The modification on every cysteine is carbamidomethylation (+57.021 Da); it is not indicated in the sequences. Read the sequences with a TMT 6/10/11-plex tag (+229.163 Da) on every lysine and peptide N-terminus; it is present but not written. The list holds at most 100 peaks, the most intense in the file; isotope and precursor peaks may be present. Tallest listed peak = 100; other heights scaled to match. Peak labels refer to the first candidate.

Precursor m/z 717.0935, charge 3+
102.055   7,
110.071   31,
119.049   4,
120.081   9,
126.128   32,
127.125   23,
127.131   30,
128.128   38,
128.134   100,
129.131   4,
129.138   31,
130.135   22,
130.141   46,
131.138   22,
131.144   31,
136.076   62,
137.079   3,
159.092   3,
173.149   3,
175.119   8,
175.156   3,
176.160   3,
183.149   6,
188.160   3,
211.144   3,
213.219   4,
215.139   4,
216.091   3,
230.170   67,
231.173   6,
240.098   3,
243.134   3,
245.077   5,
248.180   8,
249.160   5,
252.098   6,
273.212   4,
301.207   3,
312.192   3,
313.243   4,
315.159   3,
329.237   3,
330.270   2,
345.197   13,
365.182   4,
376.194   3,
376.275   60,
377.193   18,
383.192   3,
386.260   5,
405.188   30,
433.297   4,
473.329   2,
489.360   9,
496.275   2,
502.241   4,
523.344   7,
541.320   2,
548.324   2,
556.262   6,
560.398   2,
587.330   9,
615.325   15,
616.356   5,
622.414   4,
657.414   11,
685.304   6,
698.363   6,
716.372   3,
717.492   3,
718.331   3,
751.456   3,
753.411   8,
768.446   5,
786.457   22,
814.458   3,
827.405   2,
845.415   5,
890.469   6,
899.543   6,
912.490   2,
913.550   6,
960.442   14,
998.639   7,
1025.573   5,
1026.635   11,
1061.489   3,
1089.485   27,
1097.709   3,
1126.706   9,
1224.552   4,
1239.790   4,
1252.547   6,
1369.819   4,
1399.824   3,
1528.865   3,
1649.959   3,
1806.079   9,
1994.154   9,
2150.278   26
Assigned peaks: y1 (376.275) | y2 (523.344) | y3 (622.414) | y4 (751.456) | b1 (345.197) | b4 (913.550) | b5 (1026.635) | a5 (998.639) | imm E (102.055) | imm F (120.081) | tag ion (230.170) | reporter ion (126.128) | reporter ion (127.125) | reporter ion (127.131) | reporter ion (128.128) | reporter ion (128.134) | reporter ion (129.131) | reporter ion (129.138) | reporter ion (130.135) | reporter ion (130.141) | reporter ion (131.138) | reporter ion (131.144) | tag ion iso1 (231.173)
Assignment: DPNKLVLCEVFK
Posterior probability: 99%
Modifications: only the fixed ones
Precursor error: +0.1 ppm
Intensity explained: 52%
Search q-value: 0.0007
Residues whose order the peaks leave open: P2-K4, V6-C8

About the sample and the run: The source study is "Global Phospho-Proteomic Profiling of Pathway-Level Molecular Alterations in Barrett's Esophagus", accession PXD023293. Sampled organism(s): Homo sapiens. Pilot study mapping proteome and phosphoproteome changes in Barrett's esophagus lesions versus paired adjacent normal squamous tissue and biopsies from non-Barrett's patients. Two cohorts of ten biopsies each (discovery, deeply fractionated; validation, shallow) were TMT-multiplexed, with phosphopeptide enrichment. Sample conditions: material: esophageal biopsy; multiplexed: Barrett's esophagus, paired adjacent normal and non-Barrett's control biopsies. Enzymatic digestion was performed using trypsin. Instrument = Q Exactive HF-X. The peak lists were processed by MaxQuant, which moves fragments of known charge to their 1+ m/z.